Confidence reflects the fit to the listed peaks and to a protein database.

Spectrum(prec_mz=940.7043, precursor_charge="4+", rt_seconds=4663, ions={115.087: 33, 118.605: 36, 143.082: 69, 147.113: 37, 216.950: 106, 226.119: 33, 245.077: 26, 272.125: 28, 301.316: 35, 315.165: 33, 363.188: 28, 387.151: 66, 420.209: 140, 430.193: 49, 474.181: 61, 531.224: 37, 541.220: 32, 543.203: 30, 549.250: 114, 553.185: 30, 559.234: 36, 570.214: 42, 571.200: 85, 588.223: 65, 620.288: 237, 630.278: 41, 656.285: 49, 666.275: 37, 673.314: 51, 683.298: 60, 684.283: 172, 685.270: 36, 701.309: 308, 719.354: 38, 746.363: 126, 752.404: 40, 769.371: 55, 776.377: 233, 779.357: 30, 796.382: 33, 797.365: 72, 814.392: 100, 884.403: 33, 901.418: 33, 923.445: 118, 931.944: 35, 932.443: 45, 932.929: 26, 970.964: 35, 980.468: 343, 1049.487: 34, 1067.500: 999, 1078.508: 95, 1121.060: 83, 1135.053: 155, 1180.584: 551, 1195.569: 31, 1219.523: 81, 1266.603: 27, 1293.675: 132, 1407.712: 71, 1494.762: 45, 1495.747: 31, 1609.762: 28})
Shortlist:
1) RDLAAEPGNMWMRLPSDSAGIPQAGGEAEPHATAAGK [tentative, 60%]
Observed mass: 3758.788 Da
Peak labels: y1 (147.113); y16++ (746.363); y8 (752.404); b17++ (970.964); b20++ (1078.508); b21++ (1135.053); y13 (1195.569); y14 (1266.603)
Likely interfering peptide: AAEDSNLISGFGVAEGSEK (2+, m/z 940.95): b2 (143.082); b3 (272.125); y3 (363.188); b4 (387.151); y4 (420.209); b5 (474.181); y5 (549.250); b6 (588.223); y6 (620.288); b7 (701.309); y7 (719.354); y8 (776.377); b8 (814.392); y9 (923.445); y10 (980.468); y11 (1067.500); y12 (1180.584); y13 (1293.675); y14 (1407.712); y16 (1609.762)

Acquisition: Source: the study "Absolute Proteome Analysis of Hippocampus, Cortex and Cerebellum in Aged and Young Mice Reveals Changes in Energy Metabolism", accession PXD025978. Sample from Mus musculus. Digested with trypsin. MS2 spectra: HCD, acquired on Q Exactive HF.